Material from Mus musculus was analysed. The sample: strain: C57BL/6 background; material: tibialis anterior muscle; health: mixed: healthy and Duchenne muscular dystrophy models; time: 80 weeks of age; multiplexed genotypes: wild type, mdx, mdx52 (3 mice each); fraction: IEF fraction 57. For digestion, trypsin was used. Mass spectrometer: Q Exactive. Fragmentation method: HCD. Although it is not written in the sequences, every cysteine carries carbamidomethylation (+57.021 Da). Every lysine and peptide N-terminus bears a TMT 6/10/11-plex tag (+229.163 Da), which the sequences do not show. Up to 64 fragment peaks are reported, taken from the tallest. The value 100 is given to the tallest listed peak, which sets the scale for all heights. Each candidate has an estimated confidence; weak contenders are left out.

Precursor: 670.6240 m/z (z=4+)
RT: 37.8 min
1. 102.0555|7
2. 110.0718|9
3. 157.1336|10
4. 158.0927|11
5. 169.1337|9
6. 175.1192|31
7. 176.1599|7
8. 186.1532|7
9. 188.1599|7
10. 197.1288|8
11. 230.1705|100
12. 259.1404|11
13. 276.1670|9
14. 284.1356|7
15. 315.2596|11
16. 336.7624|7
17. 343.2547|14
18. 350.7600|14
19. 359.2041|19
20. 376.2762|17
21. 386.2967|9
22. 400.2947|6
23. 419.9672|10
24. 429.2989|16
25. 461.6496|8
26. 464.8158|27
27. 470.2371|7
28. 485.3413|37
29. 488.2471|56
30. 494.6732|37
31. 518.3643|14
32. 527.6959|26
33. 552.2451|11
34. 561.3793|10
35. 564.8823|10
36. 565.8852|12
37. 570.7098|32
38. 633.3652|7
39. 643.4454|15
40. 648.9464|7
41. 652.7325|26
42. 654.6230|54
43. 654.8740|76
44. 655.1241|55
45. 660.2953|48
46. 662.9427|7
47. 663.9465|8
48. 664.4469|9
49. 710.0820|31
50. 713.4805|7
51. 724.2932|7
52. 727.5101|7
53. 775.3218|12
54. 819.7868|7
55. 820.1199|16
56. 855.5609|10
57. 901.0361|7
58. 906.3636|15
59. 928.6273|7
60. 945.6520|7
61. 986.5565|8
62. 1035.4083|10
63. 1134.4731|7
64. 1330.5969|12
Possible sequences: {"IKVEKPVVEMDGDEM[Oxidation]TR": "98%"}
Mods: oxidation on M15
Formula: C107[13C]12H202N25[15N]3O36S2
Error: +2.9 ppm
Matched intensity: 74%
Bonds covered: 13 of 16
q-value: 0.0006
Species: Mus musculus
Neutral mass: 2678.467 Da
Residues the ladder does not order: M10-D11, G12-D13, E14-M15
Peak identities:
- 102.0555: immonium E
- 158.0927: y1-NH3
- 175.1192: y1
- 230.1705: whole tag
- 259.1404: y2-NH3
- 276.1670: y2
- 315.2596: a1
- 343.2547: b1
- 350.7600: b2^2+
- 359.2041: y3-CH4SO
- 400.2947: b3^2+
- 429.2989: b5^3+
- 461.6496: b6^3+
- 464.8158: b4^2+
- 488.2471: y4-CH4SO
- 494.6732: b7^3+
- 527.6959: b8^3+
- 552.2451: y4
- 570.7098: b9^3+
- 643.4454: b5^2+
- 652.7325: b11^3+
- 654.6230: p-CH4SO^4+
- 654.8740: p-CH4SO^4+ isotope
- 655.1241: p-CH4SO^4+ 2nd isotope
- 660.2953: y6-CH4SO
- 710.0820: b13^3+
- 724.2932: y6
- 775.3218: y7-CH4SO
- 855.5609: b9^2+
- 906.3636: y8-CH4SO
- 928.6273: b4
- 1035.4083: y9-CH4SO
- 1134.4731: y10-CH4SO
- 1330.5969: y12-CH4SO